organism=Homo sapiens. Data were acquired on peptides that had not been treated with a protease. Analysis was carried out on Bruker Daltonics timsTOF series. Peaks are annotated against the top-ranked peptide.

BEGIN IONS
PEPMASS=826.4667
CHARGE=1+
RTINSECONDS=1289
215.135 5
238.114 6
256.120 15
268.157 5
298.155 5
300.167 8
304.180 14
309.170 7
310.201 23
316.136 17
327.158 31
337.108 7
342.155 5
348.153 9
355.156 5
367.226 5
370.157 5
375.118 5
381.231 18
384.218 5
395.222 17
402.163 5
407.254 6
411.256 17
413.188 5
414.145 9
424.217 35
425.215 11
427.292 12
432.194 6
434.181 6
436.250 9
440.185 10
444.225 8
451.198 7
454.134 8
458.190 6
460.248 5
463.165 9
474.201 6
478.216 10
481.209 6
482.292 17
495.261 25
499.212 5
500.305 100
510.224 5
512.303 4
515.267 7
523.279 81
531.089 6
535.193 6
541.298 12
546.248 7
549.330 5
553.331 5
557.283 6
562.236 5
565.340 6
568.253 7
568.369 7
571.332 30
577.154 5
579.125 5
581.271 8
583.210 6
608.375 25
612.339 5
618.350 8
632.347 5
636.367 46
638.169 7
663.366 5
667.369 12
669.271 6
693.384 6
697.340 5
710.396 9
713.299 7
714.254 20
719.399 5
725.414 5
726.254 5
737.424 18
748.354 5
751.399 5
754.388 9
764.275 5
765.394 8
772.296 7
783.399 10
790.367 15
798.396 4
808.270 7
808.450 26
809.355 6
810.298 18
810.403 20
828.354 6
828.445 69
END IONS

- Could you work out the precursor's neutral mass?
  Subtract 1.00728 from the m/z and multiply the result by 1: 825.459 Da.

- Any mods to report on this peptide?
  None.

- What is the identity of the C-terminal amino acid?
  Alanine, i.e. A.

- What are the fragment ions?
  304.18 is y3, 500.31 is y5, 571.33 is y6, 256.12 is b3, 327.16 is b4, 424.22 is b5, 523.28 is b6, 636.37 is b7, 737.42 is b8, 482.29 is y5-H2O, 553.33 is y6-H2O, 618.35 is b7-H2O, 719.40 is b8-H2O, 608.38 is a7, 808.45 is p-H2O, 268.16 is int(APV), 411.26 is int(PVIT), 436.25 is int(PAAPV), 549.33 is int(PAAPVI), 425.22 is b5 isotope

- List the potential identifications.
  - SPAAPVITA (secure, 99%)

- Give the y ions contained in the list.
  y3, y5 and y6.

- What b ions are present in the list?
  b3, b4, b5, b6, b7 and b8.

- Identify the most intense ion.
  The signal at m/z 500.305 corresponds to y5, namely the last 5 residues (PVITA), charge 1+.

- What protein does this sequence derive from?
  Protein PRRC2C (PRRC2C, Q9Y520), residues 1882 to 1890.